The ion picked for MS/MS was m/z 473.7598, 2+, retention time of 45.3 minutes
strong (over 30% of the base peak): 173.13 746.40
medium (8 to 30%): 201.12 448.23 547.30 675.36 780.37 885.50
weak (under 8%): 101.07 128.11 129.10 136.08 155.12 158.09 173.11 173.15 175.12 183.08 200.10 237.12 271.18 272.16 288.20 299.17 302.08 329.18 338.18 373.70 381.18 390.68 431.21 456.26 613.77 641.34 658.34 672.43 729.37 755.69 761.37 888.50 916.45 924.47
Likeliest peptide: TVAQVC[Carbamidomethyl]LR (near certain)
Modified residues: carbamidomethylation on C6; Monoisotopic mass: 945.5066 Da; Mass error: -1.6 ppm; Share of listed intensity explained: 81%; Bonds covered: 6 of 7; Organism: Liquorilactobacillus hordei; Stretches of unproven order: T1-V2
Peak annotations:
175.12 → y1
288.20 → y2
448.23 → y3
547.30 → y4
675.36 → y5
338.18 → y5++
746.40 → y6
373.70 → y6++
201.12 → b2
272.16 → b3
158.09 → y1-NH3
271.18 → y2-NH3
431.21 → y3-NH3
658.34 → y5-NH3
729.37 → y6-NH3
173.13 → a2
200.10 → int(AQ)
299.17 → int(VAQ)
101.07 → Imm-Q

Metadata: Sample conditions: organism: Liquorilactobacillus hordei; strain: TMW 1.1822; material: whole culture cells; treatment: none (single culture); time: 10 hour; medium: water kefir medium. Proteolysis was carried out with trypsin. These are HCD spectra acquired on Q Exactive HF.